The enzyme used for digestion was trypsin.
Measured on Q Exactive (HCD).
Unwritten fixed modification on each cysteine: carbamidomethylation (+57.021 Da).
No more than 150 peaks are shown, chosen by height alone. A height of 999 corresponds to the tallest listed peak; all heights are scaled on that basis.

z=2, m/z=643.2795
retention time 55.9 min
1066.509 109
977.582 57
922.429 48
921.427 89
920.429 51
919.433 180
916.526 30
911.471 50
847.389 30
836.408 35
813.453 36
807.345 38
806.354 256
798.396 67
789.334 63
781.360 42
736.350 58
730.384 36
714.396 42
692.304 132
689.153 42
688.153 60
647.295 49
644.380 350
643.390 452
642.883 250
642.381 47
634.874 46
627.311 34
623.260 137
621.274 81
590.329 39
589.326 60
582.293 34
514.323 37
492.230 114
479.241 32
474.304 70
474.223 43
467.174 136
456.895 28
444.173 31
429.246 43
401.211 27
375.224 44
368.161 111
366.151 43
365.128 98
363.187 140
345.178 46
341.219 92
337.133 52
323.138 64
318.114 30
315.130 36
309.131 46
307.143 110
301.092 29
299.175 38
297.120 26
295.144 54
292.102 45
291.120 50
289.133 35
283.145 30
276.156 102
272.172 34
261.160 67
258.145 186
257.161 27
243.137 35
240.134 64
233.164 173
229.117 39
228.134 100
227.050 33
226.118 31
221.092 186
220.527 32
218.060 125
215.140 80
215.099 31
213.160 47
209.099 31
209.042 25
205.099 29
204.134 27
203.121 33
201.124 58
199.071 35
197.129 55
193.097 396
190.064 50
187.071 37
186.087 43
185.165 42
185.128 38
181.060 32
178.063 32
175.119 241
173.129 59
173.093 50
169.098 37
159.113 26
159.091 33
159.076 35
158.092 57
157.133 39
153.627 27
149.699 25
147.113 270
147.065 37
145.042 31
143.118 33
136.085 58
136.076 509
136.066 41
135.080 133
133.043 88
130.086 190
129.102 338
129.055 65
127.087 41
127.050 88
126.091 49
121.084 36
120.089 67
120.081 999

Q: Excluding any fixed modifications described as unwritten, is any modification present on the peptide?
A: None to report.

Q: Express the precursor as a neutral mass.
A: By the relation M = (m/z − 1.00728) × 2, M is 1284.544 Da.

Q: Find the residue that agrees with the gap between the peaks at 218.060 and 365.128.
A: The spacing comes out at 147.068. That corresponds to phenylalanine (F), residue mass 147.068.

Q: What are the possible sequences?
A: CGFGQLGVCCK
Confidence in the match: 99%
Also possible: nothing close

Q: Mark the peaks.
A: immonium F at 120.081; immonium F isotope at 121.084; y1-H2O at 129.102; y1-NH3 at 130.086; a1 at 133.043; y1 at 147.113; a2 at 190.064; b2 at 218.060; y2-H2O at 289.133; y2 at 307.143; a3 at 337.133; b3 at 365.128; y3 at 467.174; y5 at 623.260; y6 at 736.350; y8 at 921.427; y8 isotope at 922.429

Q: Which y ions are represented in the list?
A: y1, y2, y3, y5, y6 and y8.

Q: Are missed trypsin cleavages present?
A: No site was missed.

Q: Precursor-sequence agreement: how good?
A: Referenced to the computed m/z of 643.2779, the error is +2.4 ppm.

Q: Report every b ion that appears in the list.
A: b2 and b3.